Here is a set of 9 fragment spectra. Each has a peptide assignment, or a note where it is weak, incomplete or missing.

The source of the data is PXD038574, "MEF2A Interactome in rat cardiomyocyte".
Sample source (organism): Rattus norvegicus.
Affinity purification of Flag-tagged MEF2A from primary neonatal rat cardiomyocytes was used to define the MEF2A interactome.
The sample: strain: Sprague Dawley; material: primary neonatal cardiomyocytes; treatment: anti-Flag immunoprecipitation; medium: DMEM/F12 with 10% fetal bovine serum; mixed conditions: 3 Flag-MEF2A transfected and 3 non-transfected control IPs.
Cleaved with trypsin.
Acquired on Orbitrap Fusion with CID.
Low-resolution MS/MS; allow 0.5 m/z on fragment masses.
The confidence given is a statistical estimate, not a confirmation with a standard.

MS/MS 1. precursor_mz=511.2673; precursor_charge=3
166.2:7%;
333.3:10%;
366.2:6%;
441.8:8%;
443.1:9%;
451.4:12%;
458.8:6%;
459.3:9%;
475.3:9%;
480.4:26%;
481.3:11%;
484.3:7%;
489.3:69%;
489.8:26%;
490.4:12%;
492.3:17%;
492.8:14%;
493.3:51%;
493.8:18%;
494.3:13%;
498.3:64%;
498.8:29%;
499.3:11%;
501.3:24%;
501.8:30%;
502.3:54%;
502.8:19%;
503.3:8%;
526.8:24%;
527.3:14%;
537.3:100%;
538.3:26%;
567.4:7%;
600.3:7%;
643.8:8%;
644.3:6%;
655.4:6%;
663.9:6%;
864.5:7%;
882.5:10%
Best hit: [+304.2054]-DFLDSLGFSAR [90%]
Peak assignments:
- y3 +SAR, 333.3
- y4 +F, 480.4
- y5 +G, 537.3
- b2 +[+304.2054]-DF, 567.4
- b5 +LDS, 882.5
- b5++, 441.8
- b6++ +L, 498.3
- b7++ +G, 526.8
- b8++ +F, 600.3
- b9++ +S, 643.8
- b5-H2O, 864.5
- b6-H2O++, 489.3
- y4 isotope, 481.3
- y5 isotope, 538.3

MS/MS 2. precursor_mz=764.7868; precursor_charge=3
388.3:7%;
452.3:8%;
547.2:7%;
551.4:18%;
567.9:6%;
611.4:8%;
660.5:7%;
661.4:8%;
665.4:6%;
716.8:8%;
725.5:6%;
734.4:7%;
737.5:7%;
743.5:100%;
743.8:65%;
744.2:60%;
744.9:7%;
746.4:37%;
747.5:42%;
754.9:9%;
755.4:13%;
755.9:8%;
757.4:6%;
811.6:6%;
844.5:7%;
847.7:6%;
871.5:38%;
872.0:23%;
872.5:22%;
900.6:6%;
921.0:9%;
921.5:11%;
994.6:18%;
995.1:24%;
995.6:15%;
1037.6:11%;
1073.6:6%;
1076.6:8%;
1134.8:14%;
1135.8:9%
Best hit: [+304.2054]-M[+15.9949]VPPVQVSPLIK[+304.2054]FGR [99%]
Peak assignments:
- y4, 811.6
- y6 +LI, 1037.6
- y7 +P, 1134.8
- y7++, 567.9
- y8++ +S, 611.4
- y13++, 871.5
- y14++ +V, 921.5
- b1 +[+304.2054]-M[+15.9949], 452.3
- b2 +V, 551.4
- b5 +PPV, 844.5
- y7 isotope, 1135.8

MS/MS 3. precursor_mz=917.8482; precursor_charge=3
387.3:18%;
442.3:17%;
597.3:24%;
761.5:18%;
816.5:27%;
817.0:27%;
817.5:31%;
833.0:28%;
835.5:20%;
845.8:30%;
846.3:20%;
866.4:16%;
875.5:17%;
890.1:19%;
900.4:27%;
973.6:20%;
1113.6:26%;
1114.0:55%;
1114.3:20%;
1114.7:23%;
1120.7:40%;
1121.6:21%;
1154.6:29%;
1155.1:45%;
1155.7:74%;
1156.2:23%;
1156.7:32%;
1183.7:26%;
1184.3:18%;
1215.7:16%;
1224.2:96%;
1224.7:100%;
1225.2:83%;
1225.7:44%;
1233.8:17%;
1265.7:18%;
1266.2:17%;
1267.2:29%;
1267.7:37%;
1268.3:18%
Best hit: [+304.2054]-HGVYNPNK[+304.2054]IFGVTTLDIVR [90%]
Peak assignments:
- y3 +IVR, 387.3
- y7, 817.5
- y9 +GV, 973.6
- y10 +F, 1120.7
- y11 +I, 1233.8
- y18++, 1155.7
- b1 +[+304.2054]-H, 442.3
- b4 +GVY, 761.5
- b5 +N, 875.5
- b9++, 816.5
- b10++ +F, 890.1
- y5-H2O, 597.3
- y11-H2O, 1215.7
- y10 isotope, 1121.6

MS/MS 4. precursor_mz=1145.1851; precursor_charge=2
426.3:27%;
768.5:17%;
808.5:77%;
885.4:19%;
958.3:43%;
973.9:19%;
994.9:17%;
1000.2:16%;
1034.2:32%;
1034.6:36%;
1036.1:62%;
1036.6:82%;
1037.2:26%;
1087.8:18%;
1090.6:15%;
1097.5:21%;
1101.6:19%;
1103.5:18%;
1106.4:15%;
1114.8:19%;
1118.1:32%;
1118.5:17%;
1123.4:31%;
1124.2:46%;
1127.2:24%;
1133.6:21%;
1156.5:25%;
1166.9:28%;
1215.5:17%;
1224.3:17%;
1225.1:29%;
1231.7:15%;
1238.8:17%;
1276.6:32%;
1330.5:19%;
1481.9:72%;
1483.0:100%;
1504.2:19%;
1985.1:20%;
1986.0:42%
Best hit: [+304.2054]-AK[+304.2054]PVVSFIAGITAPPGR [90%]
Peak assignments:
- y4, 426.3
- y8, 768.5
- y15, 1481.9
- b2 +[+304.2054]-AK[+304.2054], 808.5
- b5 +PVV, 1103.5
- b9-H2O, 1504.2

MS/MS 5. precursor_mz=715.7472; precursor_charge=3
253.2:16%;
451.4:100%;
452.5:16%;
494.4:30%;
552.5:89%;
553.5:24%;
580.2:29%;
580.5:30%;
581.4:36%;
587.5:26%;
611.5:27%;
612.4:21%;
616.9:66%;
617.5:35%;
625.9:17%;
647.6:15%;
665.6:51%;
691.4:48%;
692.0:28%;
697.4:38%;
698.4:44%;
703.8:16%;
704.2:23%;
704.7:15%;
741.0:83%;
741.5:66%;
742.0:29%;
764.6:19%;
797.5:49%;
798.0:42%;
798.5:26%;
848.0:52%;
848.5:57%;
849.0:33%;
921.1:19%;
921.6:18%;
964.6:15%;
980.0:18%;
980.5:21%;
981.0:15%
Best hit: [+304.2054]-TFAPEEISAMVLTK[+304.2054] [90%]
Peak assignments:
- y1 +K[+304.2054], 451.4
- y2 +T, 552.5
- y3 +L, 665.6
- y4 +V, 764.6
- b9++, 625.9
- b10++ +M, 691.4
- b11++ +V, 741.0
- b13++ +LT, 848.0
- y3-H2O, 647.6
- y10-H2O++, 704.2
- b8-H2O++, 581.4
- b9-H2O++, 616.9
- y1 isotope, 452.5

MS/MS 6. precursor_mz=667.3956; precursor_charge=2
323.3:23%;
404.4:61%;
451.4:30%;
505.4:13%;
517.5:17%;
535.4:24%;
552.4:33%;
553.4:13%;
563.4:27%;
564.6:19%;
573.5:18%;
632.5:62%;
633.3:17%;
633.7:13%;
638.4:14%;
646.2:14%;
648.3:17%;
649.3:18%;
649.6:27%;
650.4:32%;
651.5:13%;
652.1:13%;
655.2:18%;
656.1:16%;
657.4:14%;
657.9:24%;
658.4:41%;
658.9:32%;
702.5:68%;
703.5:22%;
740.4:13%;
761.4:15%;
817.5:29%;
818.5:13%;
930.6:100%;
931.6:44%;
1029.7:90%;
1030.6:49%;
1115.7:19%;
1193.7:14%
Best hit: [+304.2054]-VLDELTLAR [55%]
Peak assignments:
- y5, 573.5
- y6 +E, 702.5
- y7 +D, 817.5
- y8 +L, 930.6
- b1 +[+304.2054]-V, 404.4
- b2 +L, 517.5
- b3 +D, 632.5
- b4 +E, 761.4
- p-H2O++, 658.4
- b3 isotope, 633.3
- y6 isotope, 703.5
- y7 isotope, 818.5
- y8 isotope, 931.6

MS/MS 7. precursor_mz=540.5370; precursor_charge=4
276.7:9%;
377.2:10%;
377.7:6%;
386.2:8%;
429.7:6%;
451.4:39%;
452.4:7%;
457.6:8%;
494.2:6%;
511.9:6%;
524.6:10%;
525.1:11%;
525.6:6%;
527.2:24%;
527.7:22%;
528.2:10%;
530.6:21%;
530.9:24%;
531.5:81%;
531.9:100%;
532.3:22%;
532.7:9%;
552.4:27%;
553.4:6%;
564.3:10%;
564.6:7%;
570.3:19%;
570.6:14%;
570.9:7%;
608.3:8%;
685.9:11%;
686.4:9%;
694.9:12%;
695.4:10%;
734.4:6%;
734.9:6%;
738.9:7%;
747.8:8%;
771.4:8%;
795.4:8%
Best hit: [+304.2054]-DSTYSM[+15.9949]SSTLTLTK[+304.2054] [90%]
Peak assignments:
- y1 +K[+304.2054], 451.4
- y2 +T, 552.4
- y2++, 276.7
- y10++, 694.9
- b3 +[+304.2054]-DST, 608.3
- b4 +Y, 771.4
- b11++, 747.8
- b11-H2O++, 738.9
- b12-H2O++, 795.4
- y1 isotope, 452.4
- y2 isotope, 553.4

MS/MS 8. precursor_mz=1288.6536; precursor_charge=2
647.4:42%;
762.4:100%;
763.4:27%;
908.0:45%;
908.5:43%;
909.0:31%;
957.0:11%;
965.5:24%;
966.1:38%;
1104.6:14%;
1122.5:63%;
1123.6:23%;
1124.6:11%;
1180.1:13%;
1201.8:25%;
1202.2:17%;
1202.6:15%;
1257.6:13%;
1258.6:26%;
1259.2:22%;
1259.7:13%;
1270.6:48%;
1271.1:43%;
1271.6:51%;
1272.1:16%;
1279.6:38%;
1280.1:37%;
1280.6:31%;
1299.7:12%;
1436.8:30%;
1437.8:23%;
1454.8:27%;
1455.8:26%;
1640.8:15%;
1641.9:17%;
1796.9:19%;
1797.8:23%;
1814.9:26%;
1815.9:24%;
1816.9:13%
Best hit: [+304.2054]-NIDDGTSDRPYSHALVAGIDR [60%]
Peak assignments:
- y13, 1454.8
- y17, 1814.9
- y17++, 908.0
- y18++ +D, 965.5
- b3 +[+304.2054]-NID, 647.4
- b4 +D, 762.4
- b8, 1122.5
- y13-H2O, 1436.8
- y17-H2O, 1796.9
- y17-NH3, 1797.8
- b8-H2O, 1104.6
- y11 or b20++, 1201.8
- p-H2O++, 1279.6
- b4 isotope, 763.4
- b8 isotope, 1123.6
- y13 isotope, 1455.8

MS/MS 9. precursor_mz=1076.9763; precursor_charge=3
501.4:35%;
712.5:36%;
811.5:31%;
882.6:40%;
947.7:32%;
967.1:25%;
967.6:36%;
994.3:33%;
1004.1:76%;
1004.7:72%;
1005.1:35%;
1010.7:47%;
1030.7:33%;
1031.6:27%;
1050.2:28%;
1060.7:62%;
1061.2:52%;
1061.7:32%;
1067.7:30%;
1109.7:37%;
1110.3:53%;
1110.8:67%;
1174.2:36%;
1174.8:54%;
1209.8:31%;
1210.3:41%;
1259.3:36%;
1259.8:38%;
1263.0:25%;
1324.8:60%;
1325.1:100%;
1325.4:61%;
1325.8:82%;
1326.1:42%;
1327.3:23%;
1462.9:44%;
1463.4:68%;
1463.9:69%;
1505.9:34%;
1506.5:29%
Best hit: [+304.2054]-K[+304.2054]K[+304.2054]PAGPSVSELIVQAVSSSK[+304.2054] [90%]
Peak assignments:
- y4, 712.5
- y5 +V, 811.5
- y6 +A, 882.6
- y7 +Q, 1010.7
- y8 +V, 1109.7
- y18++, 1030.7
- b10++, 947.7
- b11++ +L, 1004.1
- b12++ +I, 1060.7
- b13++ +V, 1110.3
- b14++ +Q, 1174.2
- b15++ +A, 1209.8
- b16++ +V, 1259.3